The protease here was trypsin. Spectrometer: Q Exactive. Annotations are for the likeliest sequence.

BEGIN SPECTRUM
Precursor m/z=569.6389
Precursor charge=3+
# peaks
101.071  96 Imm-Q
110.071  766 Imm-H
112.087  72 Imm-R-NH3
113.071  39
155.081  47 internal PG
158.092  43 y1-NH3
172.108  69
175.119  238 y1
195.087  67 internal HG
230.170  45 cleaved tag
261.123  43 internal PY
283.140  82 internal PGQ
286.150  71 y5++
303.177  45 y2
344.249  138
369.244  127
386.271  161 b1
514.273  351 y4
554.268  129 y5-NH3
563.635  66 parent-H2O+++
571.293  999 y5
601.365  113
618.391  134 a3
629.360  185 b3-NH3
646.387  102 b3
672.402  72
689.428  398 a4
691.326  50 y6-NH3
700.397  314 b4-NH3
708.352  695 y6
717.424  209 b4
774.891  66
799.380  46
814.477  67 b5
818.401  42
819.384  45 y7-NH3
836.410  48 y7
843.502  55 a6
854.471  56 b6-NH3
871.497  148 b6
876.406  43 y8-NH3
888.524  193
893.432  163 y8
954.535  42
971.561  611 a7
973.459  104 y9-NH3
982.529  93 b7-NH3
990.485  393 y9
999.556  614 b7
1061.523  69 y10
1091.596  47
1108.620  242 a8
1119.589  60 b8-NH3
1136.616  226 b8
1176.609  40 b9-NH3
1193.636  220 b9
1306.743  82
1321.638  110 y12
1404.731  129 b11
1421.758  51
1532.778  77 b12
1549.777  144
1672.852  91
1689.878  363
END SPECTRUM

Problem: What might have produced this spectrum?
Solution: {"[TMT6plex]-RPYAPGQHGPNQR": "99%"}

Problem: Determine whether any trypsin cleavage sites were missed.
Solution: No.

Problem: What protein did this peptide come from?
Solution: Small ribosomal subunit protein uS4 (rpsD, P66562), residues 29 to 41.